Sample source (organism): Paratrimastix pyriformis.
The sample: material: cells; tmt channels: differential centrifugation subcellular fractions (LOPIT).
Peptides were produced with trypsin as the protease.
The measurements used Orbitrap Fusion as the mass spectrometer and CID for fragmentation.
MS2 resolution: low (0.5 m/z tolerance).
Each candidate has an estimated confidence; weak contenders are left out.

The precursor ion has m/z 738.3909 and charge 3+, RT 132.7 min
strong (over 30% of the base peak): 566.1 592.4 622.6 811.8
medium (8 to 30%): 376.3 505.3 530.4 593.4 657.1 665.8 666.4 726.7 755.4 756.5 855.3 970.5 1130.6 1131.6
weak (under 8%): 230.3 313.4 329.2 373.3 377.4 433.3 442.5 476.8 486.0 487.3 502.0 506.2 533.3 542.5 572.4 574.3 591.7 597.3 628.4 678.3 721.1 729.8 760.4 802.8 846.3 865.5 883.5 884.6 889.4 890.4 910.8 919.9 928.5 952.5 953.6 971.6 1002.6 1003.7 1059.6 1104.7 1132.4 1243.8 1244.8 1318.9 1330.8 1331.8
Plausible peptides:
* (+229.16)-YFGYELGALSQYSEK(+229.16), 99%
PTMs: a TMT 6/10/11-plex tag on the N-terminus and a TMT 6/10/11-plex tag on K15; Molecular formula: C98[13C]8H155N19[15N]2O30; Cleavages seen: 12 of 14; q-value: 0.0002; Protein match: Eukaryotic translation initiation factor 5 (PAPYR_3947, A0ABQ8UN48); Position in protein: 1093-1107; Neutral mass: 2212.151 Da; Residues whose order the peaks leave open: Y1-G3
Fragment annotation:
811.8 → b12^2
566.1 → b8^2
622.6 → b9^2
592.4 → y3
530.4 → b7^2
755.4 → y4
376.3 → y1
855.3 → b13^2
505.3 → y2
1130.6 → b8
593.4 → y3+i
756.5 → y4+i
665.8 → b10^2
970.5 → y6
657.1 → b10-H2O^2
1131.6 → b8+i
971.6 → y6+i
1243.8 → b9
883.5 → y5
574.3 → y3-H2O
1244.8 → b9+i
889.4 → b5
884.6 → y5+i
486.0 → y6^2
506.2 → y2+i
1002.6 → b6
377.4 → y1+i
953.6 → y6-NH3
890.4 → b5+i
1003.7 → b6+i
487.3 → y2-H2O
542.5 → y7^2
952.5 → y6-H2O
1059.6 → b7
1330.8 → b10
597.3 → b3
760.4 → b4